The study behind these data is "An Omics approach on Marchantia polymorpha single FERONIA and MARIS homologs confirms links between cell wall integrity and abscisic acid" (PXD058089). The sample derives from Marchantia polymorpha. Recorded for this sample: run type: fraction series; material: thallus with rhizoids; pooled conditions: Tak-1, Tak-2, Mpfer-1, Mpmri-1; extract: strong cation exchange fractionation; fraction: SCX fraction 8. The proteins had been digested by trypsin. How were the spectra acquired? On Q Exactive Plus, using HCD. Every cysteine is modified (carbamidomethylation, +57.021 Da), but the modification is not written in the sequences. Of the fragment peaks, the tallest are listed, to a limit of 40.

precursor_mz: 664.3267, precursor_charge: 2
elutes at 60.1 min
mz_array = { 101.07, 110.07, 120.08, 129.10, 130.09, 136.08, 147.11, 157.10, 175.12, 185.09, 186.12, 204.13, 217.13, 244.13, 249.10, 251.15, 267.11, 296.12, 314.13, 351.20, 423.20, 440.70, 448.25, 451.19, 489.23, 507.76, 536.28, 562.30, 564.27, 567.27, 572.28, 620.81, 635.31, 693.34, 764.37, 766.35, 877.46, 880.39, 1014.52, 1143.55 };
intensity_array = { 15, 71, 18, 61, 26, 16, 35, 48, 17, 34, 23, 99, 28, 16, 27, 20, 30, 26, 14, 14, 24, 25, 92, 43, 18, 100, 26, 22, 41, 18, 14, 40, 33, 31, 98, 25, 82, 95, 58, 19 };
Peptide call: SPEHLAMNPFGK, almost certain
Modifications: none | Chemical formula: C59H90N16O17S | Mass error: -0.2 ppm | Intensity explained: 93% | Bond coverage: 11 of 11 | Order taken from the database: none
Explained peaks: 110.07 H immonium; 120.08 F immonium; 129.10 y1-H2O; 130.09 y1-NH3; 147.11 y1; 157.10 a2; 185.09 b2; 186.12 y2-H2O; 204.13 y2; 249.10 int(EH-H2O); 251.15 int(HL); 267.11 int(EH); 296.12 b3-H2O; 314.13 b3; 351.20 y3; 423.20 a4; 440.70 b8++; 448.25 y4; 451.19 b4; 489.23 b9++; 507.76 y9++; 536.28 a5; 562.30 y5; 564.27 b5; 572.28 y10++; 620.81 y11++; 635.31 b6; 693.34 y6; 764.37 y7; 766.35 b7; 877.46 y8; 880.39 b8; 1014.52 y9; 1143.55 y10